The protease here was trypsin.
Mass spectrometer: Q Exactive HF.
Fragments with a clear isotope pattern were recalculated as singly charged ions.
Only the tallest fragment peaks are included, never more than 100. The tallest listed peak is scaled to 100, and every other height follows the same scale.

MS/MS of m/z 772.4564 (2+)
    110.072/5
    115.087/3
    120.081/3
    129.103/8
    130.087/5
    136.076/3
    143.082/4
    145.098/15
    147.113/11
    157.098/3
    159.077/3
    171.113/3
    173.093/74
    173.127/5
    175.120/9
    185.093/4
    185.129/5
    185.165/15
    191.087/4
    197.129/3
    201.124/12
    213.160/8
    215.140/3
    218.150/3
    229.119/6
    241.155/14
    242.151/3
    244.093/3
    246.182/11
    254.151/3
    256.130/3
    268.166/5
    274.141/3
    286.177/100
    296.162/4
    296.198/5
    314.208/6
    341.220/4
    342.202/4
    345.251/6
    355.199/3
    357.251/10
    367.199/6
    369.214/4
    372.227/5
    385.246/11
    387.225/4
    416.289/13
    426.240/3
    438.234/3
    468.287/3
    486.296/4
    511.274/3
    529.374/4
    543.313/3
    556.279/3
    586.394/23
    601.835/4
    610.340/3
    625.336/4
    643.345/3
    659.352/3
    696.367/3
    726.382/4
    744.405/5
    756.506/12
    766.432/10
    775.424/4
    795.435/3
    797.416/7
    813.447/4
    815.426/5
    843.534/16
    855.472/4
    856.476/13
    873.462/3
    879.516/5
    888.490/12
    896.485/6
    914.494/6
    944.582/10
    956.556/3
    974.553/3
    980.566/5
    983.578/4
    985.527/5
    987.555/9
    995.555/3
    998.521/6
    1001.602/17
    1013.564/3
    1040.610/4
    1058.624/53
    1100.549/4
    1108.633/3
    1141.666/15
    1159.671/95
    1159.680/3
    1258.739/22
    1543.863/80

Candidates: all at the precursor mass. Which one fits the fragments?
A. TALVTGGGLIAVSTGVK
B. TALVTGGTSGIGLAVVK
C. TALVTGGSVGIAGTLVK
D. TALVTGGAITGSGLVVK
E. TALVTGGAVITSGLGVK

B, peptide TALVTGGTSGIGLAVVK.

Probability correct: 0.99
Fragment ions: y1-H2O 129.103 | y1-NH3 130.087 | a2 145.098 | y1 147.113 | int(TG) 159.077 | int(GI) 171.113 | b2 173.093 | int(VT-CO) 173.127 | int(AL) 185.129 | int(LV-CO) 185.165 | int(VT) 201.124 | int(LV) 213.160 | int(GLA) 242.151 | y2 246.182 | b3-H2O 268.166 | b3 286.177 | int(LVT-H2O) 296.198 | int(LVT) 314.208 | int(GIGL) 341.220 | y3 345.251 | a4 357.251 | b4 385.246 | y4 416.289 | b5-H2O 468.287 | b5 486.296 | y5 529.374 | b6 543.313 | y6 586.394 | y8 756.506 | y9 843.534 | y10 944.582 | y11 1001.602 | y12-H2O 1040.610 | y12 1058.624 | y13-H2O 1141.666 | y13 1159.671 | y14 1258.739